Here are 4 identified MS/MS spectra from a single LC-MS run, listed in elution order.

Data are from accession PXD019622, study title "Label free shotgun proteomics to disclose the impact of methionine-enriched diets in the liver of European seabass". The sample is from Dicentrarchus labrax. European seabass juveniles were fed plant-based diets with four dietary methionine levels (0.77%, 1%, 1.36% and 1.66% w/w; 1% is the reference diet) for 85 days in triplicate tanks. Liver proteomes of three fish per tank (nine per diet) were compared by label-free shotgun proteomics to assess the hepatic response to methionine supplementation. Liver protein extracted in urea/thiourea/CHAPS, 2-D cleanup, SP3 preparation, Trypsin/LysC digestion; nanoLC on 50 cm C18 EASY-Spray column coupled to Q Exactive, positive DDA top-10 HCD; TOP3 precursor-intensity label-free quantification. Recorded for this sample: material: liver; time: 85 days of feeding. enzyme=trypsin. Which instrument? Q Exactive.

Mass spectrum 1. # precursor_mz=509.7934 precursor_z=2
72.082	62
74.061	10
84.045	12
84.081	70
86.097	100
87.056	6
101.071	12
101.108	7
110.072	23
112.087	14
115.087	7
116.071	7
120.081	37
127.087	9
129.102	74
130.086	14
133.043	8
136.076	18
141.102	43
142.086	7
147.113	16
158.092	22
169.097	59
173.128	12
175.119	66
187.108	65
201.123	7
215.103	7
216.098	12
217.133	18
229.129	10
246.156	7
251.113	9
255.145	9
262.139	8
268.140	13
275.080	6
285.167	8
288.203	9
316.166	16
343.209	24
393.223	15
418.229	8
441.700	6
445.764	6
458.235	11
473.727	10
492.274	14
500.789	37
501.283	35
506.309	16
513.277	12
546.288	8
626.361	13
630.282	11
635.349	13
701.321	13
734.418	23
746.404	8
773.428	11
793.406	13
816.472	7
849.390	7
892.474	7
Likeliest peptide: QRVELFAR
Certainty: very high
Calculated mass: 1017.5720 Da
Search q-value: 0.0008
Residues the ladder does not order: none
Ion assignments: 72.082 imm V, 84.045 imm E-H2O, 86.097 imm L/I, 101.071 a1, 112.087 imm R-NH3, 120.081 imm F, 158.092 y1-NH3, 175.119 y1, 229.129 y2-NH3, 246.156 y2, 268.140 b2-NH3, 285.167 b2, 393.223 y3, 445.764 y7 2+, 500.789 p-H2O 2+, 501.283 p-NH3 2+, 506.309 y4, 513.277 b4, 626.361 b5, 635.349 y5, 734.418 y6, 773.428 b6

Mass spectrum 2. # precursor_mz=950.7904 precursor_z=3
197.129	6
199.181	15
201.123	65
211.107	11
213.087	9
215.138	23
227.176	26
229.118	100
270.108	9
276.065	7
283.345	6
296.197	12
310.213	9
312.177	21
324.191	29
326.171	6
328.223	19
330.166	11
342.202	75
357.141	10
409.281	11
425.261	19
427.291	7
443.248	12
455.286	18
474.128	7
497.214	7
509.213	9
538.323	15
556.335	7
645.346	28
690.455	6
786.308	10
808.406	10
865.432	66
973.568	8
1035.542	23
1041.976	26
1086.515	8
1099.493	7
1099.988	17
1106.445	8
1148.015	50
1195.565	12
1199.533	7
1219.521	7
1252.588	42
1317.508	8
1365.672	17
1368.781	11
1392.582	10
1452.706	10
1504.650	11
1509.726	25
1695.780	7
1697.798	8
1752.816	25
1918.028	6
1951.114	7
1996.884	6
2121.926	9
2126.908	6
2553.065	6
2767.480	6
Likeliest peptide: EVIITPN[Deamidated]GSWGGEGSLGC[Carbamidomethyl]GIGYGYLHR
Certainty: high
Calculated mass: 2849.3443 Da
Residues the ladder does not order: E1-V2, G8-W10, G12-E13, G19-I20, G23-Y24, H26-R27
Ion assignments: 197.129 int. IT-H2O, 199.181 int. II-CO, 201.123 a2, 211.107 b2-H2O, 213.087 int. PN[Deamidated], 215.138 int. IT, 227.176 int. II, 229.118 b2, 270.108 int. PN[Deamidated]G, 310.213 int. IIT-H2O, 312.177 y2, 324.191 b3-H2O, 328.223 int. IIT, 342.202 b3, 357.141 int. PN[Deamidated]GS, 425.261 y3, 427.291 a4, 455.286 b4, 538.323 b5-H2O, 556.335 b5, 645.346 y5, 808.406 y6, 865.432 y7, 1035.542 y9, 1041.976 y20 2+, 1099.493 y21 2+, 1099.988 y21 2+ 13C, 1148.015 y22 2+, 1195.565 y10, 1252.588 y11, 1365.672 y12, 1452.706 y13, 1509.726 y14, 1695.780 y16, 1752.816 y17

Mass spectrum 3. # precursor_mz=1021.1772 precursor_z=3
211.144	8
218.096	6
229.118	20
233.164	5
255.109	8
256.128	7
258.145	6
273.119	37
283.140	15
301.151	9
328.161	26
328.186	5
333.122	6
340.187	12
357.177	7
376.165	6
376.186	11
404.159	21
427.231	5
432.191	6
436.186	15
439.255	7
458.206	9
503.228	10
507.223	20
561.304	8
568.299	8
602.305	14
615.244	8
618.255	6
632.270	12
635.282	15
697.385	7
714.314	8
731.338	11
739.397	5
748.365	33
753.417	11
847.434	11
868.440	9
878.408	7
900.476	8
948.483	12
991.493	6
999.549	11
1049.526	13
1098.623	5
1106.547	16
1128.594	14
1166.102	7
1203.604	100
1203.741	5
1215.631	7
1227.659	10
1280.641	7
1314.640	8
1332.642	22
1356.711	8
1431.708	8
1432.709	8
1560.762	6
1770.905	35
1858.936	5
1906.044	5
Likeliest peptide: ASNMVEVFIDGKPLEVEPGTTVLQAC[Carbamidomethyl]EK
Certainty: very high
Calculated mass: 3060.5148 Da
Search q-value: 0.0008
Termini: one end was not made by the enzyme
Residues the ladder does not order: A1-N3, D10-K12, P13-L14, C26-K28
Ion assignments: 211.144 int. PL, 229.118 int. VE, 255.109 b3-H2O, 256.128 int. PGT, 258.145 y2-H2O, 273.119 b3, 301.151 int. DGK, 328.186 int. VEV, 333.122 int. SNM, 340.187 int. PLE, 357.177 int. PGTT, 376.165 a4, 376.186 int. EVF, 404.159 b4, 432.191 int. SNMV, 436.186 y3, 439.255 int. PLEV, 503.228 b5, 507.223 y4, 568.299 int. PLEVE, 602.305 y11 2+, 615.244 b6-NH3, 618.255 y5-NH3, 632.270 b6, 635.282 y5, 714.314 b7-NH3, 731.338 b7, 748.365 y6, 847.434 y7, 878.408 b8, 948.483 y8, 991.493 b9, 1049.526 y9, 1106.547 y10, 1166.102 y21 2+, 1203.604 y11, 1215.631 y22 2+, 1314.640 y12-H2O, 1332.642 y12, 1431.708 y13, 1432.709 y13 13C, 1560.762 y14, 1770.905 y16, 1858.936 b17

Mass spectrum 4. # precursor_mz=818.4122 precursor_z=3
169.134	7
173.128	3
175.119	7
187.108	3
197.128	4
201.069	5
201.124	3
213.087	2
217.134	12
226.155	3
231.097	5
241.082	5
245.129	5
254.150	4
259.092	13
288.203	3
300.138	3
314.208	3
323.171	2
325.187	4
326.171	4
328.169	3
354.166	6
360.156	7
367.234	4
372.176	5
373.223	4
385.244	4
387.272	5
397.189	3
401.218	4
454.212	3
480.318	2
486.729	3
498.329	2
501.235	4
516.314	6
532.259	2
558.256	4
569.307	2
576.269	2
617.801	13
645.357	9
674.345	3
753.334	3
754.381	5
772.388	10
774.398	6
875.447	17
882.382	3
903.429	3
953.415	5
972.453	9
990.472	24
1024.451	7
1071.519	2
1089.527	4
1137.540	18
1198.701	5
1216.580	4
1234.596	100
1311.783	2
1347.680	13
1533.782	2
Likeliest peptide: EEIFGPVM[Oxidation]SVLPFDTEEEVIR via the M+1 peak
Certainty: high
Calculated mass: 2451.1879 Da
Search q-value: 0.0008
Residues the ladder does not order: F4-G5, P6-V7, S9-V10
Ion assignments: 169.134 int. PV-CO, 175.119 y1, 187.108 int. SV, 197.128 int. PV, 217.134 int. PF-CO, 231.097 a2, 241.082 b2-H2O, 245.129 int. PF, 254.150 int. GPV, 259.092 b2, 288.203 y2, 354.166 b3-H2O, 360.156 int. PFD, 372.176 b3, 387.272 y3, 401.218 int. FGPV, 501.235 b4-H2O, 516.314 y4, 558.256 b5-H2O, 576.269 b5, 617.801 y10 2+, 645.357 y5, 674.345 y11 2+, 754.381 b7-H2O, 772.388 b7, 774.398 y6, 875.447 y7, 990.472 y8, 1137.540 y9, 1216.580 y10-H2O, 1234.596 y10, 1347.680 y11, 1533.782 y13